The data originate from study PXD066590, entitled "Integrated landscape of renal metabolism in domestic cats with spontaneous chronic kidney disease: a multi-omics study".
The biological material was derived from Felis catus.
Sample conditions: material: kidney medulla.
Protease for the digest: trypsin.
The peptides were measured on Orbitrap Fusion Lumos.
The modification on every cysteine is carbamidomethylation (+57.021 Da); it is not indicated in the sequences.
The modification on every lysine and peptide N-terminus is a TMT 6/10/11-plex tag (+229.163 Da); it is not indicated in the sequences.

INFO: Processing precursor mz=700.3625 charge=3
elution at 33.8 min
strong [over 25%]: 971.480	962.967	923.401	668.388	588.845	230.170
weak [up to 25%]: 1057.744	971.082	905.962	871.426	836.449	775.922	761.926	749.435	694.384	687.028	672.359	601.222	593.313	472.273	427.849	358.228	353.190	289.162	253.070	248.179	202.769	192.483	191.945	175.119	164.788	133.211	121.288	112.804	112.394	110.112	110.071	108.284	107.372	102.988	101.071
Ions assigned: 175.119 -> y1, 289.162 -> y2, 923.401 -> y7, 871.426 -> y12++, 358.228 -> b1, 672.359 -> b4, 588.845 -> b6++, 694.384 -> b8++, 775.922 -> b9++, 905.962 -> b11++, 101.071 -> imm. Q, 230.170 -> tag ion
Possible sequences:
#1 QQEGFKPNYMENR, 0.99
Mods: only the fixed ones | Molecular formula: C86[13C]8H145N23[15N]2O27S | Mass error: -0.7 ppm | Share of listed intensity explained: 39% | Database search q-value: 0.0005 | Order not fixed by the main ion series: Q2-G4, F5-K6, P7-N8, M10-E11